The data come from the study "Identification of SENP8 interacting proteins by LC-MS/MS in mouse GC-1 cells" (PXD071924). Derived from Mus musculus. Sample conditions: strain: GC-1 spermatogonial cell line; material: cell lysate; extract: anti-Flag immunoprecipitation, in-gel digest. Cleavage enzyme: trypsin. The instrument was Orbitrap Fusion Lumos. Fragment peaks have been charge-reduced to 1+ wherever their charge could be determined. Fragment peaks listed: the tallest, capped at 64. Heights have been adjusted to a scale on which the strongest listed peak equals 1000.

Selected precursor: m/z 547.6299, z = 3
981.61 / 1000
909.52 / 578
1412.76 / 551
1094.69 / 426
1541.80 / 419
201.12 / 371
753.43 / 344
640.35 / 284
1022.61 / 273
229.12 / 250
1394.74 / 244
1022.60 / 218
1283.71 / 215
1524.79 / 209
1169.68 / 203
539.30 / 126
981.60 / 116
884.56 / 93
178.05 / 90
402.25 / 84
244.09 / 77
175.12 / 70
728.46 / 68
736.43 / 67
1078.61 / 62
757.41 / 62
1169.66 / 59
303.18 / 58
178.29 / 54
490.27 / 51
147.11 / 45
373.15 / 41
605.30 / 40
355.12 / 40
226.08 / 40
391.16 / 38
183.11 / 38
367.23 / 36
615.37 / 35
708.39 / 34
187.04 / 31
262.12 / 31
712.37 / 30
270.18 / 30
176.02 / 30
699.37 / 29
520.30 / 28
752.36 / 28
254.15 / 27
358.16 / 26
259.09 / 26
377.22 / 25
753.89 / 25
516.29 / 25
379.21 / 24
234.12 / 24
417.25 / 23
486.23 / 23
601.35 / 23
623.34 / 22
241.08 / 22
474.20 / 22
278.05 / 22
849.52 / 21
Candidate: VEENFLK[+27.9949]LTHVQR
Certainty: highly likely, 90%
Modifications: formylation on K7; Chemical formula: C73H117N21O22; Calculated monoisotopic mass: 1639.8682 Da; Mass error: -0.2 ppm; Share of listed intensity explained: 60%; Backbone bonds with an ion: 12 of 12; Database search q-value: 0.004; From protein: PAT complex subunit CCDC47 (Ccdc47, Q9D024); Species: Mus musculus; Residues the ladder does not order: none
Peak identities: 175.12 y1, 303.18 y2, 402.25 y3, 539.30 y4, 640.35 y5, 753.43 y6, 377.22 y6++, 909.52 y7, 1022.61 y8, 1169.68 y9, 1283.71 y10, 1412.76 y11, 1541.80 y12, 229.12 b2, 358.16 b3, 1394.74 y11-H2O, 1524.79 y12-NH3, 201.12 a2, 226.08 int(EN-H2O), 234.12 int(NF-CO), 241.08 int(EE-H2O), 244.09 int(EN), 259.09 int(EE), 262.12 int(NF), 270.18 int(LK[+27.9949]), 391.16 int(ENF), 417.25 int(FLK[+27.9949])